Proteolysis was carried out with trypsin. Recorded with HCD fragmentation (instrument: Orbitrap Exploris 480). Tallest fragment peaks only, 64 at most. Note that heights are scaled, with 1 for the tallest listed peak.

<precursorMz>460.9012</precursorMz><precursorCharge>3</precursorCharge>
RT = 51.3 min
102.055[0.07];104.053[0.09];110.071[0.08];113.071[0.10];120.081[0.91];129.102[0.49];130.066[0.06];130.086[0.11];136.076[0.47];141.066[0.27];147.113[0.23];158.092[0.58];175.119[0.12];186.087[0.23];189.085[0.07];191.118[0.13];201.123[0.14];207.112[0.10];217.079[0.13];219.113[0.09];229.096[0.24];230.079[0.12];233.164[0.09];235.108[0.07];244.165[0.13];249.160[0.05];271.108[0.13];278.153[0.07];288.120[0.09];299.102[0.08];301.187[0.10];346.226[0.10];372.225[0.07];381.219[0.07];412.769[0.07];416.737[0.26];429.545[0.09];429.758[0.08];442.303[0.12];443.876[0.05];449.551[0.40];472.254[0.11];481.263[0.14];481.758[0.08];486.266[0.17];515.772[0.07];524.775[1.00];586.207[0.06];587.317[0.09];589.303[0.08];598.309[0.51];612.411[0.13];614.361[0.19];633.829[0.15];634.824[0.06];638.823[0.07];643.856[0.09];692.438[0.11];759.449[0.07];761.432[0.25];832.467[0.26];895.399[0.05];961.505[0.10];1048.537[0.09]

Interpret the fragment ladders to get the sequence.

In neutral form, the 3+ precursor at m/z 460.9012 has a mass of 1379.682 Da.

y ions in order from the C-terminus, measured from water plus a proton (19.018):
y1 147.113: +128.095 = K
y2 244.165: +97.052 = P
y3 301.187: +57.022 = G
y4 372.225: +71.038 = A
y5 486.266: +114.041 = N
y6 614.361: +128.095 = K
y7 761.432: +147.071 = F
y8 832.467: +71.035 = A
y9 961.505: +129.038 = E
y10 1048.537: +87.032 = S
The gap from the last y ion to the whole peptide (MH+) is 332.15, which corresponds to a stretch that the mass alone does not identify

Sequence with mass gaps: [332.15 Da]SEAFKNAGPK.

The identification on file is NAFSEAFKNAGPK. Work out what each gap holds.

332.15: NAF, 332.148 by calculation
Peptide mass: 1379.683 Da (calculated).

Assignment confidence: confident, 99%
Fragment ions: y1 (147.113); y2 (244.165); y3 (301.187); y4 (372.225); y5 (486.266); y6 (614.361); y7 (761.432); y7^2 (381.219); y8 (832.467); y8^2 (416.737); y9 (961.505); y9^2 (481.263); y10 (1048.537); y10^2 (524.775); y11^2 (598.309); y12^2 (633.829); b2 (186.087); y1-H2O (129.102); y1-NH3 (130.086); y9-H2O^2 (472.254); y10-H2O^2 (515.772); y11-H2O^2 (589.303); a2 (158.092); internal AF-CO (191.118); internal FS-CO (207.112); internal AF (219.113); internal FS (235.108); internal SEA (288.120); imm. E (102.055); imm. F (120.081)